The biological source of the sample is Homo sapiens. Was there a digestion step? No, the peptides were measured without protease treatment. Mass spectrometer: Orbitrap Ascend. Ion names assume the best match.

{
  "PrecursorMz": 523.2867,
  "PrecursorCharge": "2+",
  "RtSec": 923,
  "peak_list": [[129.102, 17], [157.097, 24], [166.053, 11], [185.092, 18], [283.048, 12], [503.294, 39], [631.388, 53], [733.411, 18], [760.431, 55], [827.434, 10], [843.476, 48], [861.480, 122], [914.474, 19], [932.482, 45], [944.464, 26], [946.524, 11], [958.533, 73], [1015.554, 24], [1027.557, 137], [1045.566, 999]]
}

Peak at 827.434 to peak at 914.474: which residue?
The peaks are 87.040 apart, matching serine (S) with residue mass 87.032.

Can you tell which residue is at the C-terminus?
L/I, leucine or isoleucine.

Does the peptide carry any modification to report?
Modifications to report: none.

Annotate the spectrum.
157.097 a2, 185.092 b2, 503.294 y4, 631.388 y5, 760.431 y6, 827.434 b7, 843.476 y7-H2O, 861.480 y7, 914.474 b8, 958.533 y8, 1045.566 precursor

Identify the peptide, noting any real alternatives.
SPTEKQRSL (confidence 99%)